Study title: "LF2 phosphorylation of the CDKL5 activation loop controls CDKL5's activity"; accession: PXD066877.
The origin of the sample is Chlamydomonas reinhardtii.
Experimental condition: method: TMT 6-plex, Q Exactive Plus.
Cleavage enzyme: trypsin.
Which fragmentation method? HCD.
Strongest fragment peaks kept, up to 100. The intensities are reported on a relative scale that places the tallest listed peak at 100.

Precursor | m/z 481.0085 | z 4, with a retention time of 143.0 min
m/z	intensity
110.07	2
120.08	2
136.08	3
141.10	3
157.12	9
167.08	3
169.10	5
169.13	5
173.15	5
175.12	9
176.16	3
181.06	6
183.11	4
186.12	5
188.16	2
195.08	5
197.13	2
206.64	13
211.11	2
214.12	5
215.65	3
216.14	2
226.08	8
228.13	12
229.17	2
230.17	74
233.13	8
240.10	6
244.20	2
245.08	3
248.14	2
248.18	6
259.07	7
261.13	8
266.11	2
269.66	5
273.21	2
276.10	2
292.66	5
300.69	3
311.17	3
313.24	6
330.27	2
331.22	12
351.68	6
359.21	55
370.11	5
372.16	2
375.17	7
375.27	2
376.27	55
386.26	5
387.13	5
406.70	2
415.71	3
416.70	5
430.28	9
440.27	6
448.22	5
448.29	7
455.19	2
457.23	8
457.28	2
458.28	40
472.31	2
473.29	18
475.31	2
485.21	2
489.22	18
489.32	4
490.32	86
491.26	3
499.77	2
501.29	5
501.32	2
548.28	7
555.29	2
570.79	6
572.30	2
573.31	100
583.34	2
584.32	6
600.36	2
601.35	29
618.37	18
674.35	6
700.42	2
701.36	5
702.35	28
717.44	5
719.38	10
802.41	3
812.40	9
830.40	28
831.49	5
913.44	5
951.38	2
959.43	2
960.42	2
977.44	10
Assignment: [TMT6plex]-EVDEQM[Oxidation]LNVQNK[TMT6plex] (99%)
PTMs: a TMT 6/10/11-plex tag on the N-terminus, oxidation on M6 and a TMT 6/10/11-plex tag on K12; Formula: C75[13C]8H139N19[15N]2O28S; Theoretical neutral mass: 1920.0028 Da; Mass error: +1.1 ppm; Explained intensity: 70%; Protein match: Tubulin beta-1/beta-2 chain (TUBB1, P04690); Protein positions: 325-336; Stretches of unproven order: none
Assigned peaks:
186.12  NV-CO internal
214.12  NV internal
228.13  LN internal
230.17  intact tag
233.13  M[Oxidation]L-CO internal
245.08  DE internal
261.13  M[Oxidation]L internal
276.10  QM[Oxidation] internal
331.22  a1
359.21  b1
375.17  M[Oxidation]LN internal
376.27  y1
430.28  a2
440.27  b2-H2O
458.28  b2
472.31  y2-H2O
473.29  y2-NH3
490.32  y2
555.29  b3-H2O
573.31  b3
601.35  y3-NH3
618.37  y3
674.35  a4
700.42  y4-NH3
702.35  b4
717.44  y4
802.41  a5
812.40  b5-H2O
830.40  b5
831.49  y5
913.44  b6-CH4SO
959.43  b6-H2O
960.42  b6-NH3
977.44  b6